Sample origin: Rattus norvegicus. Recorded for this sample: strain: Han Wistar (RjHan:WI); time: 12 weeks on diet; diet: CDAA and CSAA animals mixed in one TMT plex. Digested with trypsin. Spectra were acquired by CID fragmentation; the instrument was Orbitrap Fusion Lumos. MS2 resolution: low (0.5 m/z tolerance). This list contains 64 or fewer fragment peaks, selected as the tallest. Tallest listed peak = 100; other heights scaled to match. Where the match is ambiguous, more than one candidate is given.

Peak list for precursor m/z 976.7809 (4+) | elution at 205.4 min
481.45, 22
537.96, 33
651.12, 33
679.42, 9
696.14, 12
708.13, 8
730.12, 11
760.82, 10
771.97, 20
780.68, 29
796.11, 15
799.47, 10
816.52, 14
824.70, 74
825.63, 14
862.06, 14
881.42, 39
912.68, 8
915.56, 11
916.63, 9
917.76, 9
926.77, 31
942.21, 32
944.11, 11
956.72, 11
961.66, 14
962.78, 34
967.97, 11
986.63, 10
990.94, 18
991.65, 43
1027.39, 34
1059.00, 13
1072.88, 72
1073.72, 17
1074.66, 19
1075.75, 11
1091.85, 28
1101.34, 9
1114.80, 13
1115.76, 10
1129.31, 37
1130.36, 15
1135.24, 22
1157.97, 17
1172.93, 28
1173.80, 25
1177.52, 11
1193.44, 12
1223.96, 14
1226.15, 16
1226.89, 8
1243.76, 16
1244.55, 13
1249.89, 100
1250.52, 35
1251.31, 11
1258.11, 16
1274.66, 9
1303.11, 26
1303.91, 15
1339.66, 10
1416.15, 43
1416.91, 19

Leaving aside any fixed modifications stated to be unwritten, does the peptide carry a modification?
Affirmative: a TMT 6/10/11-plex tag on the N-terminus, carbamidomethylation on C1, a TMT 6/10/11-plex tag on K4 and a TMT 6/10/11-plex tag on K28.

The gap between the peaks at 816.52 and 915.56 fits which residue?
Peak-to-peak difference 99.04; matches valine (V), residue mass 99.07.

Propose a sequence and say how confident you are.
[+229.1629]-C[+57.0215]LTK[+229.1629]LPEGTTYEEYLGAEYLQAVGNIRK[+229.1629]
Estimated confidence: almost certain

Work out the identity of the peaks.
481.45 is b4^2, 537.96 is b5^2, 651.12 is b7^2, 696.14 is y10^2, 730.12 is b9^2, 780.68 is b10^2, 796.11 is y12^2, 799.47 is y5-17, 816.52 is y5, 824.70 is y13^2, 862.06 is b11^2, 881.42 is y14^2, 915.56 is y6, 926.77 is b12^2, 961.66 is b4, 962.78 is y15^2, 986.63 is y7, 990.94 is b13^2, 1027.39 is y16^2, 1072.88 is b14^2, 1074.66 is b5, 1075.75 is b5 13C, 1091.85 is y17^2, 1114.80 is y8, 1115.76 is y8 13C, 1129.31 is b15^2, 1157.97 is b16^2, 1193.44 is b17^2, 1223.96 is y19^2, 1258.11 is b18^2, 1274.66 is y20^2, 1303.11 is y21^2, 1339.66 is b19^2 or b8-18, 1416.15 is y23^2

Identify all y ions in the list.
y5, y6, y7, y8, y10, y12, y13, y14, y15, y16, y17, y19, y20, y21 and y23.

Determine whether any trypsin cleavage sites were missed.
Cleavage was missed after K4 and R27, for a total of 2.

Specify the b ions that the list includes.
b4, b5, b7, b9, b10, b11, b12, b13, b14, b15, b16, b17 and b18.